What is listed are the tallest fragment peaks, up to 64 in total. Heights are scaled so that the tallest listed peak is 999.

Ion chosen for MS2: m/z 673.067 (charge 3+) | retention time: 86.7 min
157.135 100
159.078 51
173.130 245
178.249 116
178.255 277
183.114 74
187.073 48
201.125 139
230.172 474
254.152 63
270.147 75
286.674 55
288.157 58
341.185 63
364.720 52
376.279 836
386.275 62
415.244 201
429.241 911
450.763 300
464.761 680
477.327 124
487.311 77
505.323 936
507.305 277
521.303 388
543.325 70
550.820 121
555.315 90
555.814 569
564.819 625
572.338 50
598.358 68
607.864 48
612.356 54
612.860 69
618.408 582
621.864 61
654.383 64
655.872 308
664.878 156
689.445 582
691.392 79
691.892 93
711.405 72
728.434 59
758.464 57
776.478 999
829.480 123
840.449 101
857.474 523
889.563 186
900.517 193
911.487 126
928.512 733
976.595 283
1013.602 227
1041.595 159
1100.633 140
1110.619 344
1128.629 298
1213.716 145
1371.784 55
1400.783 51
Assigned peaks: {"y(1)": 376.279, "y(2)": 505.323, "y(3)": 618.408, "y(4)": 689.445, "y(5)": 776.478, "y(6)": 889.563, "y(7)": 976.595, "b(1)": 386.275, "b(3)": 572.338, "b(3)²⁺": 286.674, "b(5)": 728.434, "b(5)²⁺": 364.720, "b(6)": 857.474, "b(6)²⁺": 429.241, "b(7)": 928.512, "b(7)²⁺": 464.761, "b(8)": 1041.595, "b(8)²⁺": 521.303, "b(9)": 1128.629, "b(9)²⁺": 564.819, "b(11)²⁺": 664.878, "y(2)-H2O": 487.311, "y(5)-H2O": 758.464, "b(3)-NH3": 555.315, "b(4)-NH3": 654.383, "b(5)-NH3": 711.405, "b(6)-NH3": 840.449, "b(7)-NH3": 911.487, "b(9)-H2O": 1110.619, "b(9)-H2O²⁺": 555.814, "b(10)-H2O²⁺": 612.356, "b(11)-H2O²⁺": 655.872, "b(12)-H2O²⁺": 691.392, "a(6)": 829.480, "a(7)": 900.517, "a(8)": 1013.602, "a(9)": 1100.633, "int(SA)": 159.078, "int(IS-CO)": 173.130, "int(IS-H2O)": 183.114, "int(GE)": 187.073, "int(IS)": 201.125, "int(SIS-H2O)": 270.147, "int(SIS)": 288.157, "cleaved tag": 230.172, "b(10)-H2O²⁺ isotope": 612.860, "b(12)-H2O²⁺ isotope": 691.892}
What it could be:
1) [+229.1629]-RGEVGEAISISALEK[+229.1629] - 0.99
Monoisotopic mass: 2016.1621 Da | Share of listed intensity explained: 86% | Bonds covered: 12 of 14 | From protein: FAD dependent oxidoreductase (Dhaf_3145, B8G1B5) | Organism: Desulfitobacterium hafniense | Measured neutral mass: 2016.179 Da | Stretches of unproven order: G2-E3, V4-G5

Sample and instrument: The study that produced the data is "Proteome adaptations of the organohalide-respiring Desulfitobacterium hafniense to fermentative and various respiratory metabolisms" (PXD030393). Organism of origin: Desulfitobacterium hafniense DCB-2. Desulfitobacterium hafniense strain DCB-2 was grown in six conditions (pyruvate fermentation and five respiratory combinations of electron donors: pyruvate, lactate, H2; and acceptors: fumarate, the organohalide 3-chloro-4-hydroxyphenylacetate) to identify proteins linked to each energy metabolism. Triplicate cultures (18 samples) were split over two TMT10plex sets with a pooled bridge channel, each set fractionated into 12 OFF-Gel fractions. Sample details: strain: DCB-2; material: cells; extract: OFF-Gel peptide fraction; fraction: 03. Proteins were subjected to digestion with trypsin. Data were collected with HCD fragmentation on Orbitrap Fusion Lumos.